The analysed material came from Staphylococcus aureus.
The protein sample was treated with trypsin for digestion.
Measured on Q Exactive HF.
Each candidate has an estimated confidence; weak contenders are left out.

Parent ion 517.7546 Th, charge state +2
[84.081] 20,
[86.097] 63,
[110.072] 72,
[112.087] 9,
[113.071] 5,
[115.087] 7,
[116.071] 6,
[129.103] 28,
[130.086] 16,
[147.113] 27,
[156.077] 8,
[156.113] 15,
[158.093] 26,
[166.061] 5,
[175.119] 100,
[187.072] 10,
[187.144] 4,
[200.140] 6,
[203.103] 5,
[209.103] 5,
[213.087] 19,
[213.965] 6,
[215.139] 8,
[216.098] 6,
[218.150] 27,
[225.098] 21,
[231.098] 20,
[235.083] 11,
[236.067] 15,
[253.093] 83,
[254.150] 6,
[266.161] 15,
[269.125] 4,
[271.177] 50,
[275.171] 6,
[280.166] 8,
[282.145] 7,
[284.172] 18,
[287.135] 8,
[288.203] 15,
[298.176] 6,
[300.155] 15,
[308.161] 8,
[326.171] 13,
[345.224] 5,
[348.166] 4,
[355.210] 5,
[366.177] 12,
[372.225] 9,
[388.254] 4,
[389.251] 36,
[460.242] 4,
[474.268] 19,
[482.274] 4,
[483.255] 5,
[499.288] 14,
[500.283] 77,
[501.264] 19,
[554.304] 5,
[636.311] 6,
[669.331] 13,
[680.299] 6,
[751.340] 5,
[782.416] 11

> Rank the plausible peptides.
  DHLDQAAHK | near certain, 99%

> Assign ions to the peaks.
b2: 253.093
immonium H: 110.072
immonium L/I: 86.097
y1-H2O: 129.103
y1: 147.113
a2: 225.098
immonium K-NH3: 84.081
y2: 284.172
y1-NH3: 130.086
y2-H2O: 266.161
y6: 669.331
b3: 366.177
y7: 782.416
b2-H2O: 235.083
b6: 680.299
b7: 751.340
y5: 554.304
y3: 355.210
y8++: 460.242
b3-H2O: 348.166

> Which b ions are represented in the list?
b2, b3, b6 and b7.

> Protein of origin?
Hydroxymethylglutaryl-CoA synthase (BN1321_420049, A0A0U1MVF3), residues 324 to 332 (not unique: other genes encoding it, 1).